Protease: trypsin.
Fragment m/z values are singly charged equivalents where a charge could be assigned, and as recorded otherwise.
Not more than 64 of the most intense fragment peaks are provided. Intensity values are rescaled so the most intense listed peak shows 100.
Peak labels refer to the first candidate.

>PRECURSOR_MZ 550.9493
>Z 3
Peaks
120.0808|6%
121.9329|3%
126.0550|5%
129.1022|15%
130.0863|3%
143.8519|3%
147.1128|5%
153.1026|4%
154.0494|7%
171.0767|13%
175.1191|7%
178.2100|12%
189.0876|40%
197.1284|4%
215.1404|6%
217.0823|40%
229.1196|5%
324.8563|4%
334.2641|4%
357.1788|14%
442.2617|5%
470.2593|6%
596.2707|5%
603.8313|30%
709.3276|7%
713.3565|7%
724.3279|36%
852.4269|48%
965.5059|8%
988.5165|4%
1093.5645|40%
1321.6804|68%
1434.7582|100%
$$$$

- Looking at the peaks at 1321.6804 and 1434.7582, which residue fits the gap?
  Peak-to-peak difference 113.0778; matches leucine or isoleucine (L/I), residue mass 113.0841.

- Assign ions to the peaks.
  175.12 (y1), 189.09 (a2), 217.08 (b2), 229.12 (int(ID)), 357.18 (int(DLGA)), 596.27 (y4), 603.83 (y10 2+), 724.33 (y5), 852.43 (y6), 965.51 (y7), 1093.56 (y9), 1321.68 (y11), 1434.76 (y12)

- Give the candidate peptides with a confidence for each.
  SEIDLGAIKQEYER
Conf.: 99%

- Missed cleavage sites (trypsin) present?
  Yes; the enzyme missed 1, after K9.

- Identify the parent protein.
  Annexin (LOC113501989, A0A7E5WG74, Trichoplusia ni), residues 281 to 294.

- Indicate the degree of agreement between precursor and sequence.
  Calculated m/z 550.9493 implies an error of 0.0 ppm.

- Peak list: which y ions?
  y1, y4, y5, y6, y7, y9, y10, y11 and y12.